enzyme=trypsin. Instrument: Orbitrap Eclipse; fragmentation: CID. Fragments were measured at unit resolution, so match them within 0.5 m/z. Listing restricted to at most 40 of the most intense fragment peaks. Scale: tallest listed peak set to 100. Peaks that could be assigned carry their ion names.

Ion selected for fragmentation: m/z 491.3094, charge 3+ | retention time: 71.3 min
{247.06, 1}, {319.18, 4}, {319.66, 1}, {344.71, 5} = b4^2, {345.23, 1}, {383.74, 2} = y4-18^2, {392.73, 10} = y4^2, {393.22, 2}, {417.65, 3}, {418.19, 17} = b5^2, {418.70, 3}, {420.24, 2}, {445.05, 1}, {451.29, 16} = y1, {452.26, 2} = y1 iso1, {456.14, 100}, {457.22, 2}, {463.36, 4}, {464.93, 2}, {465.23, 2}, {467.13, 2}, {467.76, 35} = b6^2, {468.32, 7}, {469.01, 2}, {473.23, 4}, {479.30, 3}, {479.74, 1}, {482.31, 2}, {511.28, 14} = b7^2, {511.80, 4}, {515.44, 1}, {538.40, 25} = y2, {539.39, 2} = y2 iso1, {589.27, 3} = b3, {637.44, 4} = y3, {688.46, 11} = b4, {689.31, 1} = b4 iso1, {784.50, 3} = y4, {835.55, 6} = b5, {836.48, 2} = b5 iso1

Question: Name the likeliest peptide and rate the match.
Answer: [TMTpro]-GNLVFVSK[TMTpro]
Confidence in the match: 0.99